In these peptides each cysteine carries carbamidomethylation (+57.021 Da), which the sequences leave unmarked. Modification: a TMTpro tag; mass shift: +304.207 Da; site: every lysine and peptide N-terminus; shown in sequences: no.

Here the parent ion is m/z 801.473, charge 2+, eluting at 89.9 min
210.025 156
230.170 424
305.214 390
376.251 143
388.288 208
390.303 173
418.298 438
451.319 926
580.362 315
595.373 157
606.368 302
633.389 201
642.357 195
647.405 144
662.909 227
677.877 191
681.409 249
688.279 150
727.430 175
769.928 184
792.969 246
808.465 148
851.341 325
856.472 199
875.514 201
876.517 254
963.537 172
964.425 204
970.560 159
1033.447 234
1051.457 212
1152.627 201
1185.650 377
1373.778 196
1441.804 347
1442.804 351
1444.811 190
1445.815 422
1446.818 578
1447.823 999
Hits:
1. LSQLEFEK, probability 0.99
Modified residues: only the fixed ones
Explained intensity: 27%
Backbone bonds with an ion: 6 of 7
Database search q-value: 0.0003
Species: Homo sapiens
Measured neutral mass: 1600.931 Da
Order taken from the database: S2-Q3
Ion assignments:
210.025 156 ?
230.170 424 ?
305.214 390 tag ion
376.251 143 ?
388.288 208 ?
390.303 173 a1
418.298 438 b1
451.319 926 y1
580.362 315 y2
595.373 157 ?
606.368 302 ?
633.389 201 b3
642.357 195 ?
647.405 144 ?
662.909 227 ?
677.877 191 ?
681.409 249 ?
688.279 150 ?
727.430 175 y3
769.928 184 ?
792.969 246 ?
808.465 148 ?
851.341 325 ?
856.472 199 y4
875.514 201 b5
876.517 254 ?
963.537 172 ?
964.425 204 ?
970.560 159 ?
1033.447 234 ?
1051.457 212 ?
1152.627 201 ?
1185.650 377 ?
1373.778 196 ?
1441.804 347 ?
1442.804 351 ?
1444.811 190 ?
1445.815 422 ?
1446.818 578 ?
1447.823 999 ?

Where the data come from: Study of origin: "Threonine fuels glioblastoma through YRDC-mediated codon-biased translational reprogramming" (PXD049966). Sample species: Homo sapiens. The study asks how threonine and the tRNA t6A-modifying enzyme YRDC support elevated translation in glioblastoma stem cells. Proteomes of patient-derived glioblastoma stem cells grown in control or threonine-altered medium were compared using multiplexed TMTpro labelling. Sample conditions: strain: GSC456; material: glioblastoma stem cells; health: glioblastoma; fraction: 04. The digest was prepared with trypsin. The spectra come from Orbitrap Fusion Lumos, and fragmentation was by HCD.